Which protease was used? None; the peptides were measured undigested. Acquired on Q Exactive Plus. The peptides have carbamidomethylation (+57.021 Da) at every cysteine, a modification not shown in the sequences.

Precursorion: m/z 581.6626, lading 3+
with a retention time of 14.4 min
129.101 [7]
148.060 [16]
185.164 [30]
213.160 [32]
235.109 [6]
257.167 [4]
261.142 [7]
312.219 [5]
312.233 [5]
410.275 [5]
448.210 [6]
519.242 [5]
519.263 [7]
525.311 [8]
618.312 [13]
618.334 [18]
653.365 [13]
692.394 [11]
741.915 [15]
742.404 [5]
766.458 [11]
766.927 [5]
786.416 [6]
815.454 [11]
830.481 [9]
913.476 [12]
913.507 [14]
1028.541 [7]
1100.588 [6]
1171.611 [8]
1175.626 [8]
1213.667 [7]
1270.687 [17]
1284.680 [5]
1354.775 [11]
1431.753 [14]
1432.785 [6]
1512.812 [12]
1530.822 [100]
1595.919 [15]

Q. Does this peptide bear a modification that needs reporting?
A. No, none.

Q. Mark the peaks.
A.
148.060,y1
261.142,y2
913.507,y8
1028.541,y9
1175.626,y10
1431.753,y13
1530.822,y14
815.454,y15^2
213.160,b2
312.233,b3
830.481,b8
1354.775,b13
741.915,b14^2
1595.919,b15
1512.812,y14-H2O
185.164,a2
257.167,int AGK
410.275,int PAKL
525.311,int PAKLD
653.365,int PAKLDQ

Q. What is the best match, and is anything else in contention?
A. IVVAGKFDPAKLDQIE
How sure: secure, 99%

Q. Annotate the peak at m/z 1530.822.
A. The signal at m/z 1530.822 is annotated y14: the last 14 residues (VAGKFDPAKLDQIE), charge 1+.

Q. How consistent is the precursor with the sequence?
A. Error in ppm: +2.6 (calculated m/z 581.6611).

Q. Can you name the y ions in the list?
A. y1, y2, y8, y9, y10, y13, y14 and y15.

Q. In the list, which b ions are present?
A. b2, b3, b8, b13, b14 and b15.